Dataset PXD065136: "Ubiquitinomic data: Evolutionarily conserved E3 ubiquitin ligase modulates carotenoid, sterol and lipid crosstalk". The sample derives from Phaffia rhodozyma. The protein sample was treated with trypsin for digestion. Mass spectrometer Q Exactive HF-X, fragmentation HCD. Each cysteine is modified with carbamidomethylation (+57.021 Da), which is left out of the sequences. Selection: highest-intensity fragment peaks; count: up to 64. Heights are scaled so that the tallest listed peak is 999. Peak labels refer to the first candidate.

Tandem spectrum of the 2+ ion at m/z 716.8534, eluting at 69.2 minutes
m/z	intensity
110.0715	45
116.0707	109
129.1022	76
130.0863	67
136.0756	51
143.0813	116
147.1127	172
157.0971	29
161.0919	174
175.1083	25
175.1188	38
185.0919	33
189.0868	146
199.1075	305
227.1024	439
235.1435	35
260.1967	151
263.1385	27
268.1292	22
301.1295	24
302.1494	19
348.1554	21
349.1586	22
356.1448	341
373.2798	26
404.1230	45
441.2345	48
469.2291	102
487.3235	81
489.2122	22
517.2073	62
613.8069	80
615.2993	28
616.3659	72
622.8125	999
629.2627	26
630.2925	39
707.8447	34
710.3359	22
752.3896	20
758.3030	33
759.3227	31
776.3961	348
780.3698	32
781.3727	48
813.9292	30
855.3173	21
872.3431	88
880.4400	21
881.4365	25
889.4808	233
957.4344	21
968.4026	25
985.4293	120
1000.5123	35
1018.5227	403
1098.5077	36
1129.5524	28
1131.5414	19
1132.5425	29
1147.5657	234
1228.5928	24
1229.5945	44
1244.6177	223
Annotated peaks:
mz,ion
147.11,y1 +K
260.20,y2 +I
373.28,y3 +I
487.32,y4 +N
616.37,y5 +E
776.40,y6 +C
889.48,y7 +I
1018.52,y8 +E
1147.57,y9 +E
1244.62,y10 +P
622.81,y10²⁺
189.09,b2 +ST
129.10,y1-H2O
130.09,y1-NH3
1000.51,y8-H2O
1129.55,y9-H2O
613.81,y10-H2O²⁺
268.13,b3-H2O
161.09,a2
707.84,precursor-H2O²⁺
199.11,int TP
227.10,int PE
356.14,int PEE
404.12,int CEN
469.23,int PEEI
517.21,int ICEN
629.26,int PEEIC
758.30,int PEEICE
What it could be:
1) STPEEICENIIK, 99%
Modified residues: only the fixed ones
Molecular formula: C60H101N15O23S
Precursor error: +0.5 ppm
Explained intensity: 78%
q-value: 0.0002
Protein match: 40s ribosomal protein s13 (A0A0F7SIP2)
Protein's organism: Phaffia rhodozyma
Order not fixed by the main ion series: S1-T2